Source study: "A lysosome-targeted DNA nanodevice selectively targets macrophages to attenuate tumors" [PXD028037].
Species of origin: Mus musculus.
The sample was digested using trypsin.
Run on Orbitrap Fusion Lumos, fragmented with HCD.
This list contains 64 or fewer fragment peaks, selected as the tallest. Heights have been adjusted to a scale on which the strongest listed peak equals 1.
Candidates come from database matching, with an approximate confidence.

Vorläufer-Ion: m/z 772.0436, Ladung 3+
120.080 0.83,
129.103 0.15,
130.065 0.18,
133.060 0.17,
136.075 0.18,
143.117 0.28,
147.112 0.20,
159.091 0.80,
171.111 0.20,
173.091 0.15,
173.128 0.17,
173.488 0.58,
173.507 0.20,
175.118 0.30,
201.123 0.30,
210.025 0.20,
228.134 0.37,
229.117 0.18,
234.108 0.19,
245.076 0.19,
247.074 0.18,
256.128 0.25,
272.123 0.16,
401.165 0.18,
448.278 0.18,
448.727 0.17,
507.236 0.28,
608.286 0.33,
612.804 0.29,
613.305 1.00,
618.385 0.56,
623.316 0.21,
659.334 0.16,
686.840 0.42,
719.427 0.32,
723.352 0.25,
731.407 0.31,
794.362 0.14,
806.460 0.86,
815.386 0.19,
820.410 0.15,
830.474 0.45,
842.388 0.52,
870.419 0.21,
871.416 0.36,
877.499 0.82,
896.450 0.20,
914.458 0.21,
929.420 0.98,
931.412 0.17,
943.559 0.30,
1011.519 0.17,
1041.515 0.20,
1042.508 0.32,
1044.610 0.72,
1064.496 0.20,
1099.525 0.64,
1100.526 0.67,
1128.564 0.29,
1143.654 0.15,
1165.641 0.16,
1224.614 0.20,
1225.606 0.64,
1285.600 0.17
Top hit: VQDSGAVSALTWGLSAYTC[+57.0215]ATR
Certainty: confident, 99%
Modified residues: carbamidomethylation on C19
Molecular formula: C99H156N28O34S
Bonds covered: 11 of 21
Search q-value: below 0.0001
Observed mass: 2313.109 Da
Fragment matches:
120.080 0.83 <?>,
129.103 0.15 <?>,
130.065 0.18 <?>,
133.060 0.17 <?>,
136.075 0.18 <immonium Y>,
143.117 0.28 <?>,
147.112 0.20 <?>,
159.091 0.80 <immonium W>,
171.111 0.20 <?>,
173.091 0.15 <?>,
173.128 0.17 <?>,
173.488 0.58 <?>,
173.507 0.20 <?>,
175.118 0.30 <y1>,
201.123 0.30 <?>,
210.025 0.20 <?>,
228.134 0.37 <b2>,
229.117 0.18 <?>,
234.108 0.19 <?>,
245.076 0.19 <?>,
247.074 0.18 <?>,
256.128 0.25 <?>,
272.123 0.16 <?>,
401.165 0.18 <?>,
448.278 0.18 <?>,
448.727 0.17 <?>,
507.236 0.28 <y4>,
608.286 0.33 <y5>,
612.804 0.29 <?>,
613.305 1.00 <?>,
618.385 0.56 <?>,
623.316 0.21 <?>,
659.334 0.16 <?>,
686.840 0.42 <?>,
719.427 0.32 <?>,
723.352 0.25 <?>,
731.407 0.31 <?>,
794.362 0.14 <?>,
806.460 0.86 <?>,
815.386 0.19 <b9>,
820.410 0.15 <y15-H2O 2+>,
830.474 0.45 <?>,
842.388 0.52 <y7>,
870.419 0.21 <y16-NH3 2+>,
871.416 0.36 <?>,
877.499 0.82 <?>,
896.450 0.20 <?>,
914.458 0.21 <y17 2+>,
929.420 0.98 <y8>,
931.412 0.17 <?>,
943.559 0.30 <?>,
1011.519 0.17 <b11-H2O>,
1041.515 0.20 <?>,
1042.508 0.32 <y9>,
1044.610 0.72 <?>,
1064.496 0.20 <?>,
1099.525 0.64 <y10>,
1100.526 0.67 <y10 isotope>,
1128.564 0.29 <?>,
1143.654 0.15 <?>,
1165.641 0.16 <?>,
1224.614 0.20 <?>,
1225.606 0.64 <?>,
1285.600 0.17 <y11>